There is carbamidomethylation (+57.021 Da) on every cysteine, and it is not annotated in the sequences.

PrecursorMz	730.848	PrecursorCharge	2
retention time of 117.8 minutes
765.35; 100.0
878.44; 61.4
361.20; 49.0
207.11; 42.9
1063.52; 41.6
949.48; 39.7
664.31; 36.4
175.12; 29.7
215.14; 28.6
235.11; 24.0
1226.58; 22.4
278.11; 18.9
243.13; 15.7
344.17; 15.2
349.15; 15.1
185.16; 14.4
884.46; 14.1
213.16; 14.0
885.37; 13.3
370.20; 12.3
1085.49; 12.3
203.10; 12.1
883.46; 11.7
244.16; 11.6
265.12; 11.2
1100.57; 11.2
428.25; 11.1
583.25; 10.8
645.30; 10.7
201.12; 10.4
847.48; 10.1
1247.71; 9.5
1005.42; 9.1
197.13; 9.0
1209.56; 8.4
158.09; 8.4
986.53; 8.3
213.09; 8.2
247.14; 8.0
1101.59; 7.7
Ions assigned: 175.12 = y1; 664.31 = y6; 765.35 = y7; 878.44 = y8; 949.48 = y9; 1063.52 = y10; 1226.58 = y11; 235.11 = b2; 583.25 = b5; 158.09 = y1-NH3; 1209.56 = y11-NH3; 207.11 = a2; 197.13 = internal IT-H2O; 215.14 = internal IT; 278.11 = internal YN; 349.15 = internal YNA
Putative IDs:
1) SFYNAITGMDVSR: confident, 99%
Modifications: none
Monoisotopic mass: 1459.6766 Da
Cleavages seen: 7 of 12
Protein match: Flagellar hook protein FlgE (flgE, O67711)
Residues: 4-16

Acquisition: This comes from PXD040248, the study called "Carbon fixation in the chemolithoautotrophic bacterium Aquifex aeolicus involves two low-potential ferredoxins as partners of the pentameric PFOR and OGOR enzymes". Sample from Aquifex aeolicus. The sample: strain: VF5; material: cells; medium: SME mineral medium with thiosulfate under H2/CO2; time: late exponential phase; extract: total protein extract (5% SDS), S-Trap digestion. The proteins had been digested by trypsin. MS instrument: Q Exactive | fragmentation: HCD.